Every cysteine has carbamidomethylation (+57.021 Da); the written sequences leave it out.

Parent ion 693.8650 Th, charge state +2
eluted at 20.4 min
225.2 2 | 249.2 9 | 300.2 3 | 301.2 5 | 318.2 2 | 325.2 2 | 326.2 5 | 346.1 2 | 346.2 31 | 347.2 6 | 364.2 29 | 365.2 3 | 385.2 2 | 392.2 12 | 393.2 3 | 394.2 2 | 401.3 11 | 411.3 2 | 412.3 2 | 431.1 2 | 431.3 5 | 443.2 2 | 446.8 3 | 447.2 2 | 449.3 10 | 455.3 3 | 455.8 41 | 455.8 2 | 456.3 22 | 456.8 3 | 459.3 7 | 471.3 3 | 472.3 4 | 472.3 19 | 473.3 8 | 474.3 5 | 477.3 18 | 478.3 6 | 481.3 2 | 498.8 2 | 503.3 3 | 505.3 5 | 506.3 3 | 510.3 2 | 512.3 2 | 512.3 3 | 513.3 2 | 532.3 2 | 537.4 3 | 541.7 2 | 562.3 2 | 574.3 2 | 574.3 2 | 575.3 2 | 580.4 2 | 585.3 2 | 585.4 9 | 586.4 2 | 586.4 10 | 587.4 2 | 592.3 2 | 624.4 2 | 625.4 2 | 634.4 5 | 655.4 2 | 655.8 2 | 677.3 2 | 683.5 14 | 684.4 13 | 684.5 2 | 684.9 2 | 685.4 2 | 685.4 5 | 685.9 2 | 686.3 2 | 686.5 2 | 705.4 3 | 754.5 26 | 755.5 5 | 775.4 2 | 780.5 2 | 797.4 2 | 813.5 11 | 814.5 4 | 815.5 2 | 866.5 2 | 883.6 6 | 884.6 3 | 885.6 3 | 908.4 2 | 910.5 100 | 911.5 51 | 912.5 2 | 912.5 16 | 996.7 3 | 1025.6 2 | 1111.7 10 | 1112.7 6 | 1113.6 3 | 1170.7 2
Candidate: ESFLPEVIAPER
Conf.: 99%
Calculated mass: 1385.7191 Da
Matched intensity: 55%
Protein's organism: Saccharomyces cerevisiae
Observed mass: 1385.715 Da
Order not fixed by the main ion series: E1-F3, P10-R12
Assigned peaks: 401.3: y3, 472.3: y4, 585.4: y5, 684.4: y6, 813.5: y7, 910.5: y8, 455.8: y8^2+, 512.3: y9^2+, 364.2: b3, 477.3: b4, 574.3: b5, 455.3: y4-NH3, 346.2: b3-H2O, 459.3: b4-H2O, 449.3: a4, 365.2: b3 isotope, 473.3: y4 isotope, 478.3: b4 isotope, 586.4: y5 isotope, 814.5: y7 isotope, 911.5: y8 isotope

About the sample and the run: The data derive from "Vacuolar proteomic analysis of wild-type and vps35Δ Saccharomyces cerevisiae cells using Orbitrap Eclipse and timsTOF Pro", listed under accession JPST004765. Species: Saccharomyces cerevisiae. Sample details: strain: BY4741; material: isolated vacuoles; genotype: wild type; time: stationary phase. Enzyme: trypsin. The fragment scans are low resolution (about ±0.5 m/z).